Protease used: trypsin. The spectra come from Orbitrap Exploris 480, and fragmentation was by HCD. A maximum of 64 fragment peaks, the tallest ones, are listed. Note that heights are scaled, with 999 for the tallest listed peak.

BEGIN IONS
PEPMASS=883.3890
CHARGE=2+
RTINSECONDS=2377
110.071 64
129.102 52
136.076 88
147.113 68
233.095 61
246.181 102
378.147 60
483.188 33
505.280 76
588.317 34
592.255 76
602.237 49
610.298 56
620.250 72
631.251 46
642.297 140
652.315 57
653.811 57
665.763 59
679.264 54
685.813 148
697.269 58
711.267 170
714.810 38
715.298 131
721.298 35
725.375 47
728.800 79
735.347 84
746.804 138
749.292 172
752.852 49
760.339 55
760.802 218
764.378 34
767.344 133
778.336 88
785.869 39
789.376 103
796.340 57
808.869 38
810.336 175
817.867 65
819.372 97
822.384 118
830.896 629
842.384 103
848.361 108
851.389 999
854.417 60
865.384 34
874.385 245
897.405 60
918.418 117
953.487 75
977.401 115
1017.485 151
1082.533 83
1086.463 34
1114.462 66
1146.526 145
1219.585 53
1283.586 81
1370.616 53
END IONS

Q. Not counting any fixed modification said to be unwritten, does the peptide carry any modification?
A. Yes, the peptide bears oxidation on M10 and carbamidomethylation on C11.

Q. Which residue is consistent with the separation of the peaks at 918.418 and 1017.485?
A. gap=99.067; residue=valine (V); residue mass=99.068

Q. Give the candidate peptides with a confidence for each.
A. MTYSHEVEHM[Oxidation]C[Carbamidomethyl]VVK (0.99)

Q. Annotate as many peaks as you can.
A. y1 +K = 147.113; y2 +V = 246.181; y4 +C[Carbamidomethyl]V = 505.280; y5 +M[Oxidation] = 652.315; y6 +H = 789.376; y7 +E = 918.418; y8 +V = 1017.485; y9 +E = 1146.526; y10 +H = 1283.586; y10++ = 642.297; y11 +S = 1370.616; y11++ = 685.813; y12++ +Y = 767.344; y13++ +T = 817.867; b2 +MT = 233.095; b4 +YS = 483.188; b5 +H = 620.250; b6 +E = 749.292; b7 +V = 848.361; b8 +E = 977.401; b9 +H = 1114.462; b10++ +M[Oxidation] = 631.251; b11++ +C[Carbamidomethyl] = 711.267; b12++ +V = 760.802; b13++ +V = 810.336; y1-H2O = 129.102; y5-CH4SO = 588.317; y6-CH4SO = 725.375; y7-CH4SO = 854.417; y8-CH4SO = 953.487; y9-CH4SO = 1082.533; y10-CH4SO = 1219.585; y10-CH4SO++ = 610.298; y11-CH4SO++ = 653.811; y12-CH4SO++ = 735.347; y13-CH4SO++ = 785.869; y13-H2O++ = 808.869; b3-H2O = 378.147; b5-H2O = 602.237; a5 = 592.255; a6 = 721.298; a9 = 1086.463; p-CH4SO++ = 851.389; p-H2O++ = 874.385; Imm-H = 110.071; Imm-Y = 136.076

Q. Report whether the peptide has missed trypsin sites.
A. None were missed.